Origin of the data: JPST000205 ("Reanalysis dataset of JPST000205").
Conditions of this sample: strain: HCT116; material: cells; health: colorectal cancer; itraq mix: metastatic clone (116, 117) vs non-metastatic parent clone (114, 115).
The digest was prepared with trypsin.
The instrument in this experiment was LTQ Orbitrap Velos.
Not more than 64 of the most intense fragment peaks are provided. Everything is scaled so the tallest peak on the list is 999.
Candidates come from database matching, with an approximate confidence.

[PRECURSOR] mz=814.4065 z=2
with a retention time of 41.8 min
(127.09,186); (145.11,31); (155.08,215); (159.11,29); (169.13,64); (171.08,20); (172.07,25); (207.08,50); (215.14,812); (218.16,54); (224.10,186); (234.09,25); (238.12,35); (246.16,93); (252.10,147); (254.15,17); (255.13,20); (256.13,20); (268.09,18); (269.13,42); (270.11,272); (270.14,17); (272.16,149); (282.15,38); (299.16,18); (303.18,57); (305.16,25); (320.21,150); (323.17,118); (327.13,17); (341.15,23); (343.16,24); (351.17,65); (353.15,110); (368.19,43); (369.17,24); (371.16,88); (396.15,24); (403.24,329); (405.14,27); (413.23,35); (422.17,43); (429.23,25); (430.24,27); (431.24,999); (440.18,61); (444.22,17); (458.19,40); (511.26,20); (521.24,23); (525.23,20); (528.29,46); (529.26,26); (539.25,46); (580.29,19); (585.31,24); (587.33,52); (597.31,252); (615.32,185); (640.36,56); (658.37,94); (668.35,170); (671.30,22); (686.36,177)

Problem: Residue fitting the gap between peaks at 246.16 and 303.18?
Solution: The observed gap, 57.02, agrees with the residue mass of glycine (G), 57.02.

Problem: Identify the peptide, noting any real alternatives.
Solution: [iTRAQ4plex]-TGQPSAPGDTSVNGPV, probability 99%

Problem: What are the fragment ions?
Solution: b3 431.24; y2 215.14; a3 403.24; int(PGD) 270.11; b5-H2O 597.31; int(PG) 155.08; int(PG-CO) 127.09; b5 615.32; b6 686.36; b6-H2O 668.35; y3 272.16; a6 658.37; b1 246.16; int(PGDT) 371.16; b2 303.18; a1 218.16; a5 587.33; b4 528.29; y4-H2O 368.19; int(NGP) 269.13; int(PGDTS) 458.19; int(PSA-H2O) 238.12; b3-H2O 413.23; int(NG) 172.07; y4-NH3 369.17; int(APGD) 341.15; int(PSA) 256.13; int(PSAPGD) 525.23; y3-H2O 254.15

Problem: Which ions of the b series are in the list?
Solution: b1, b2, b3, b4, b5 and b6.

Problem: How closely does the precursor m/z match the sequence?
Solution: Against the calculated m/z of 814.4058, the error is +0.8 ppm.